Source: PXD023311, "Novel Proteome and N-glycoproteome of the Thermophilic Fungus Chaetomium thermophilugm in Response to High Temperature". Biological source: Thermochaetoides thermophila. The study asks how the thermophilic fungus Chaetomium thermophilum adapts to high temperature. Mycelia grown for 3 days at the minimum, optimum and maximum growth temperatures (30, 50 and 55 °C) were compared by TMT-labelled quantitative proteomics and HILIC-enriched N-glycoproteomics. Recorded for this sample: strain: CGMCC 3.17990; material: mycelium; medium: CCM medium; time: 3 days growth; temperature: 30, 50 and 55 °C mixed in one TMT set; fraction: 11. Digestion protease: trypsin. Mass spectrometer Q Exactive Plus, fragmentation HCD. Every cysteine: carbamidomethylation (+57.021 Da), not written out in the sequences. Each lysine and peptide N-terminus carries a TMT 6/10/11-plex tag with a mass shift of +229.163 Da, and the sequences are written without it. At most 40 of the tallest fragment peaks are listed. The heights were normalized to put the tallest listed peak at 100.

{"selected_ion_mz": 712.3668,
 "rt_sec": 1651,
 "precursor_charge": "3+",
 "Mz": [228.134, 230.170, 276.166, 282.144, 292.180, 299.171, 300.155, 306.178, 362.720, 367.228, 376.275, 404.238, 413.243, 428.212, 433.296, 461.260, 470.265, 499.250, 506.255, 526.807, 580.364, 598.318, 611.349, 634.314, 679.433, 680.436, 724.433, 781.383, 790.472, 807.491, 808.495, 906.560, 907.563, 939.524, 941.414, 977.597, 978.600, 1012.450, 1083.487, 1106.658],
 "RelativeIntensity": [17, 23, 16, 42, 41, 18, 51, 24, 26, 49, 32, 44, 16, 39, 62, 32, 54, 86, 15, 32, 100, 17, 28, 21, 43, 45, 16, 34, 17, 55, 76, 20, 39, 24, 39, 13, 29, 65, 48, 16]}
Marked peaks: 276.166 -> y2, 506.255 -> y4, 634.314 -> y5, 781.383 -> y6, 941.414 -> y7, 1012.450 -> y8, 1083.487 -> y9, 367.228 -> b1, 611.349 -> b3, 306.178 -> b3++, 724.433 -> b4, 362.720 -> b4++, 413.243 -> b5++, 939.524 -> b6, 470.265 -> b6++, 526.807 -> b7++, 404.238 -> b5-H2O++, 461.260 -> b6-H2O++, 299.171 -> internal NLA, 230.170 -> cleaved tag
Match: HPFLTNLAACFQTETR (secure, 99%)
Mods: only the fixed ones
Chemical formula: C92[13C]4H148N25[15N]O27S
Mass error: -2.2 ppm
Order not shown by the fragments: P2-F3, T13-E14, T15-R16